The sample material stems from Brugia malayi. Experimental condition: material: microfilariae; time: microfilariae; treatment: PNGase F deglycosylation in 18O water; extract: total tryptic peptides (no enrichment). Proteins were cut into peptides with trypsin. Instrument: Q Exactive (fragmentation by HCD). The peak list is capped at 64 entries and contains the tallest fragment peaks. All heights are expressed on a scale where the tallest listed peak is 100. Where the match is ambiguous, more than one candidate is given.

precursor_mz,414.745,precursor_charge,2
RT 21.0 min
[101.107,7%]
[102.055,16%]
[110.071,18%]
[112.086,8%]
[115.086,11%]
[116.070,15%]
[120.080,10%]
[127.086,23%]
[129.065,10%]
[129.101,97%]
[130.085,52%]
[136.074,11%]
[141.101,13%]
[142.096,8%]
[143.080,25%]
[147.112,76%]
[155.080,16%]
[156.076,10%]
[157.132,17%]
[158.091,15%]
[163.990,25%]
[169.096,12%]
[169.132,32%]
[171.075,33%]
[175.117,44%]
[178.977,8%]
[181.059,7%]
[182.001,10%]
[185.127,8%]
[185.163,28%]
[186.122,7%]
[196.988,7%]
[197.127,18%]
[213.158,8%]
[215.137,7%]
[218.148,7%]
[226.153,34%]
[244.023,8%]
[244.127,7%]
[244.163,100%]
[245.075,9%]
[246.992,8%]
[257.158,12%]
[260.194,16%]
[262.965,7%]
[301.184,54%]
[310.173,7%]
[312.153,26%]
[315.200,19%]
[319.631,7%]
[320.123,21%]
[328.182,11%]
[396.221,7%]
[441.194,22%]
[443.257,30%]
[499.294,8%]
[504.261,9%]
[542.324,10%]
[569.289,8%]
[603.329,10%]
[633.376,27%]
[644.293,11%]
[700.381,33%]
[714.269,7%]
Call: KPVDELK
Conf.: 95%
Formula: C37H65N9O12 | Explained intensity: 33% | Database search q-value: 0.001 | From protein: Small ribosomal subunit protein RACK1 (bma-rack-1, A0A0K0IYK9) | Protein positions: 272-278 | Protein's organism: Brugia malayi | Neutral mass: 827.475 Da | Order not shown by the fragments: D4-E5
Labelled peaks: 101.107 = a1, 102.055 = E immonium, 129.101 = y1-18, 130.085 = y1-17, 147.112 = y1, 226.153 = b2, 260.194 = y2, 312.153 = int. PVD, 441.194 = int. PVDE, 504.261 = y4, 569.289 = b5, 603.329 = y5, 700.381 = y6